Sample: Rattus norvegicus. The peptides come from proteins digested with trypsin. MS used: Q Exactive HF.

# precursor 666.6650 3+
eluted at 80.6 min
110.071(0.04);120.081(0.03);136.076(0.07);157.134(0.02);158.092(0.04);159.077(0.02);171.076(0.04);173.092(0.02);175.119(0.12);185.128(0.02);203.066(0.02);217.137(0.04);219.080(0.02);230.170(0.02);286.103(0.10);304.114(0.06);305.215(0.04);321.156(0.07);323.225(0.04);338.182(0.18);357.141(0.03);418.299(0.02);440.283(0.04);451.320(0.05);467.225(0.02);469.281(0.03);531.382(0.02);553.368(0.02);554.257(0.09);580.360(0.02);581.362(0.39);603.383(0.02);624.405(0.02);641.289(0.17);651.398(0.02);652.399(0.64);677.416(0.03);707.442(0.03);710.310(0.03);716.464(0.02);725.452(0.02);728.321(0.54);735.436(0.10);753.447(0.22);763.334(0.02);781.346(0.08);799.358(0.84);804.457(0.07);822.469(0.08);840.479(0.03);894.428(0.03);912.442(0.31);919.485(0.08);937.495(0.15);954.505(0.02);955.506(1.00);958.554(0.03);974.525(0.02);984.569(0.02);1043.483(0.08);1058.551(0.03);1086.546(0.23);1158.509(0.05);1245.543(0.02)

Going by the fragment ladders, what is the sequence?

The precursor ion (m/z 666.6650, charge 3+) has a neutral mass of 1996.973 Da.

Start at 19.018 (water plus a proton) and follow the y series from the C-terminus:
y1 175.119: +156.101 = R
y2 338.182: +163.063 = Y
y3 467.225: +129.043 = E
y4 554.257: +87.032 = S
y5 641.289: +87.032 = S
y6 728.321: +87.032 = S
y7 799.358: +71.037 = A
y8 912.442: +113.084 = L/I
y9 1043.483: +131.041 = M
y10 1158.509: +115.026 = D
y11 1245.543: +87.034 = S
From the last y ion to the intact peptide (MH+): 752.44 = an open gap

b series, reading in from the N-terminus, initial value a proton (1.007):
b2 581.362: +580.355 = possibly L/I + Y, after taking off the terminal +304.21 (order not shown)
b3 652.399: +71.037 = A
b4 753.447: +101.048 = T
b5 840.479: +87.032 = S
b6 955.506: +115.027 = D
b7 1086.546: +131.040 = M

These singly charged ions give only part of the sequence: <580.355>ATSDMLASSSEYR. L stands for leucine or isoleucine, which have the same mass.

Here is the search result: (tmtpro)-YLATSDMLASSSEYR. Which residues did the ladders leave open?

580.355: (tmtpro)-YL, 580.355 by calculation
Total: 1996.974 Da calculated, 1996.973 Da from the precursor.

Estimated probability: 0.99
Assignments: 136.076 imm(Y) | 157.134 int LA-CO | 158.092 y1-NH3 | 159.077 int AS | 173.092 int AT | 175.119 y1 | 185.128 int LA | 203.066 int SD | 286.103 int TSD-H2O | 304.114 int TSD | 305.215 whole tag | 321.156 y2-NH3 | 338.182 y2 | 440.283 a1 | 467.225 y3 | 553.368 a2 | 554.257 y4 | 581.362 b2 | 624.405 a3 | 641.289 y5 | 652.399 b3 | 710.310 y6-H2O | 725.452 a4 | 728.321 y6 | 735.436 b4-H2O | 753.447 b4 | 781.346 y7-H2O | 799.358 y7 | 822.469 b5-H2O | 840.479 b5 | 894.428 y8-H2O | 912.442 y8 | 937.495 b6-H2O | 955.506 b6 | 1043.483 y9 | 1058.551 a7 | 1086.546 b7 | 1158.509 y10 | 1245.543 y11